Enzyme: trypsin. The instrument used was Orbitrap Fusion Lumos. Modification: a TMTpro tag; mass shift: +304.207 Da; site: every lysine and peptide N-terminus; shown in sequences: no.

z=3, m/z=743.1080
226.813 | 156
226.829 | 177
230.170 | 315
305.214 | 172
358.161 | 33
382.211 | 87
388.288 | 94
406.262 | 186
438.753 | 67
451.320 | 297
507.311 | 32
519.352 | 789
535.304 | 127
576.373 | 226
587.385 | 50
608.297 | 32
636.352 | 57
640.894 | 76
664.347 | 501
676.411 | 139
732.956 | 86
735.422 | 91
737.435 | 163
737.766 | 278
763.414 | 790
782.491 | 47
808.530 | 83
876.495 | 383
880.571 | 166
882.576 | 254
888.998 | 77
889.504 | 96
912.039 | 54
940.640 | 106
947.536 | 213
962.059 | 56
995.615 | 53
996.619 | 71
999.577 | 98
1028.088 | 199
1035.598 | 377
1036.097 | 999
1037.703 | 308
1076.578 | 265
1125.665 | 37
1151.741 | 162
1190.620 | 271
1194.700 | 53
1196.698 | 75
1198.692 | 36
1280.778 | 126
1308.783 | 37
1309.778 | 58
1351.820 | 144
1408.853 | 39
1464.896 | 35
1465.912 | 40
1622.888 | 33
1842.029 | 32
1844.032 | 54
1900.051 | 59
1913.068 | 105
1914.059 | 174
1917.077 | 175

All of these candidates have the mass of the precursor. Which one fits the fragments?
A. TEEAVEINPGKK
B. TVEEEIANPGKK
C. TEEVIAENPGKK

The answer is TEEVIAENPGKK, option C. Matched b and y ions: 13 for A, 13 for B and 22 for C.

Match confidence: 99%
Peak assignments: intact tag (305.214) | internal-EEV (358.161) | b1 (406.262) | y1 (451.320) | a2 (507.311) | y4++ (519.352) | b2 (535.304) | y5++ (576.373) | internal-PGK (587.385) | a3 (636.352) | y6++ (640.894) | b3 (664.347) | y7++ (676.411) | y8++ (732.956) | a4 (735.422) | precursor-NH3+++ (737.435) | precursor-NH3+++ isotope (737.766) | b4 (763.414) | y9++ (782.491) | b5 (876.495) | b11++ (888.998) | b11++ isotope (889.504) | y3 (940.640) | b6 (947.536) | y4 (1037.703) | b7 (1076.578) | y5 (1151.741) | b8 (1190.620) | y6 (1280.778) | y7 (1351.820) | y8 (1464.896) | y8 isotope (1465.912)